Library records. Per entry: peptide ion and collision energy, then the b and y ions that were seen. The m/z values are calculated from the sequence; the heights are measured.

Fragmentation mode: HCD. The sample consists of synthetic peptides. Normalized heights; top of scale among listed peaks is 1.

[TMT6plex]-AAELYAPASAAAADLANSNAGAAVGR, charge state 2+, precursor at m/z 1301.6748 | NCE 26
848.472 | 1.00 b6
777.434 | 0.46 b5
614.371 | 0.30 b4
1100.581 | 0.29 y12
501.287 | 0.21 b3
1754.878 | 0.17 y20
1502.769 | 0.10 b14
232.140 | 0.09 y2
987.497 | 0.08 y11
301.207 | 0.07 b1
1174.631 | 0.07 b10
372.244 | 0.06 b2
916.460 | 0.06 y10
1016.561 | 0.06 b8
1286.645 | 0.06 y14
1357.682 | 0.06 y15
530.305 | 0.05 y6
1103.593 | 0.05 b9
1215.608 | 0.05 y13
1245.668 | 0.05 b11
1316.705 | 0.05 b12
402.246 | 0.04 y4
601.342 | 0.04 y7
1387.742 | 0.04 b13
1428.719 | 0.04 y16
1825.915 | 0.04 y21
175.119 | 0.03 y1
331.209 | 0.03 y3
473.283 | 0.03 y5
715.385 | 0.03 y8
802.417 | 0.03 y9
877.943 | 0.03 y20++
945.524 | 0.02 b7
1499.756 | 0.02 y17
1615.853 | 0.02 b15
1988.978 | 0.02 y22

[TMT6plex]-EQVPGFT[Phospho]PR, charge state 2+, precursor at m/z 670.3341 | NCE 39
272.172 | 1.00 y2
487.271 | 0.50 b2
586.340 | 0.49 b3
175.119 | 0.24 y1
359.213 | 0.17 b1
740.414 | 0.09 b5
887.482 | 0.04 b6
683.393 | 0.02 b4

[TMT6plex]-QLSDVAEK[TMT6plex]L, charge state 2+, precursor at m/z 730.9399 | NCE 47
358.229 | 1.00 b1
673.372 | 0.88 b4
489.360 | 0.26 y2
471.313 | 0.24 b2
772.440 | 0.18 b5
558.345 | 0.16 b3
689.440 | 0.13 y4
618.402 | 0.12 y3
843.477 | 0.12 b6
788.508 | 0.09 y5
972.520 | 0.06 b7
990.567 | 0.05 y7
903.535 | 0.02 y6
1103.651 | 0.02 y8

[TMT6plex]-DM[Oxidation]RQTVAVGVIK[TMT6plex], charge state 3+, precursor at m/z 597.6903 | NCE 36
645.450 | 1.00 y4
489.360 | 0.73 y2
376.276 | 0.69 y1
345.197 | 0.64 b1
744.518 | 0.30 y5
815.555 | 0.29 y6
524.276 | 0.24 b7++
588.428 | 0.23 y3
602.321 | 0.20 b9++
723.937 | 0.20 y11++
573.811 | 0.16 b8++
439.224 | 0.14 b5++
650.419 | 0.14 y10++
488.758 | 0.10 b6++
651.856 | 0.10 b10++
914.624 | 0.09 y7
324.670 | 0.07 b3++
1015.671 | 0.06 y8
388.700 | 0.03 b4++
708.398 | 0.03 b11++

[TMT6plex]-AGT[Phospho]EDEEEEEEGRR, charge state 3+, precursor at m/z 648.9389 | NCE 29
581.752 | 1.00 y9++
703.787 | 0.70 y11++
517.231 | 0.30 y8++
452.710 | 0.29 y7++
194.624 | 0.28 y3++
783.312 | 0.28 b5
639.266 | 0.27 y10++
259.146 | 0.22 y4++
323.667 | 0.20 y5++
388.188 | 0.20 y6++
175.119 | 0.17 y1
885.849 | 0.14 b13++
912.355 | 0.12 b6
1041.397 | 0.08 b7
539.243 | 0.06 b3
301.207 | 0.05 b1
388.242 | 0.05 y3
668.285 | 0.05 b4

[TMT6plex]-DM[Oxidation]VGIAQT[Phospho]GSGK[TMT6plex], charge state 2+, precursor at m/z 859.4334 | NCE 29
577.351 | 1.00 y4
345.197 | 0.39 b1
433.297 | 0.24 y2
761.406 | 0.24 b5
591.301 | 0.17 b3
376.276 | 0.15 y1
832.444 | 0.15 b6
492.233 | 0.14 b2
960.502 | 0.12 b7
648.322 | 0.10 b4
520.329 | 0.09 y3
957.460 | 0.09 y7
1127.566 | 0.05 y9
758.365 | 0.03 y5
1373.670 | 0.03 y11
886.423 | 0.02 y6
1226.634 | 0.02 y10

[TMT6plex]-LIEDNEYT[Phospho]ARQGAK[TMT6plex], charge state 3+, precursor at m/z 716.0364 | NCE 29
430.269 | 1.00 y6++
700.408 | 0.35 b4
343.254 | 0.20 b1
394.751 | 0.20 y5++
632.393 | 0.18 y4
376.276 | 0.17 y1
504.334 | 0.16 y3
723.851 | 0.16 y10++
943.493 | 0.16 b6
456.338 | 0.08 b2
757.858 | 0.07 b10++
585.381 | 0.06 b3
814.451 | 0.05 b5
602.308 | 0.03 y8++
1106.557 | 0.03 b7
447.313 | 0.02 y2

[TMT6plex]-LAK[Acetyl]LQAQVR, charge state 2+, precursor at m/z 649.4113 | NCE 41
175.119 | 1.00 y1
343.254 | 0.64 b1
584.397 | 0.56 b3
414.291 | 0.31 b2
697.481 | 0.19 b4
274.187 | 0.12 y2
473.283 | 0.11 y4
349.244 | 0.10 b4++
601.342 | 0.09 y5
825.540 | 0.07 b5
714.426 | 0.06 y6
402.246 | 0.05 y3
955.568 | 0.05 y8
884.531 | 0.03 y7
896.577 | 0.03 b6